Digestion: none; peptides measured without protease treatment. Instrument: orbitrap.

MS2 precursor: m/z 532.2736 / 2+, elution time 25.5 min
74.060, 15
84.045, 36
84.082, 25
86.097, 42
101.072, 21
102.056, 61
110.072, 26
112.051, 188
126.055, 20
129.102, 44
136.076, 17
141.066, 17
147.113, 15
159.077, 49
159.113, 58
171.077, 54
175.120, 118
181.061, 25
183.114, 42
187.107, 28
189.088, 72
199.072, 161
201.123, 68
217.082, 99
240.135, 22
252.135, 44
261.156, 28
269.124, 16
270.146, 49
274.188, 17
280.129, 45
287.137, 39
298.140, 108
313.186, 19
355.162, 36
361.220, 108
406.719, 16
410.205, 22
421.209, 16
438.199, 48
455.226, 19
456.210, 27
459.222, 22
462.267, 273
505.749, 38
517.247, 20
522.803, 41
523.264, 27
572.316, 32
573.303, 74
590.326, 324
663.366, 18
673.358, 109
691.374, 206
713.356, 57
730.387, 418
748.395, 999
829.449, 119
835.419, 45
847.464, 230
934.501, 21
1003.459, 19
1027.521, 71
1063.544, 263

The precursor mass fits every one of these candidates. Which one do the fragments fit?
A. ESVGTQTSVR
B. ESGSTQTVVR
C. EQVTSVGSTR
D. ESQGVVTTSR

A; ESVGTQTSVR.

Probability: 99%
Assigned peaks: 175.120 (y1) | 274.188 (y2) | 361.220 (y3) | 462.267 (y4) | 590.326 (y5) | 691.374 (y6) | 748.395 (y7) | 847.464 (y8) | 934.501 (y9) | 217.082 (b2) | 572.316 (y5-H2O) | 573.303 (y5-NH3) | 673.358 (y6-H2O) | 730.387 (y7-H2O) | 829.449 (y8-H2O) | 199.072 (b2-H2O) | 298.140 (b3-H2O) | 355.162 (b4-H2O) | 456.210 (b5-H2O) | 102.056 (a1) | 189.088 (a2) | 523.264 (prec-H2O++) | 1063.544 (prec) | 141.066 (int(GT-H2O)) | 159.077 (int(GT)) | 159.113 (int(SV-CO)) | 187.107 (int(SV)) | 269.124 (int(GTQ-H2O)) | 287.137 (int(GTQ)) | 74.060 (Imm-T) | 84.045 (Imm-E-H2O) | 101.072 (Imm-Q)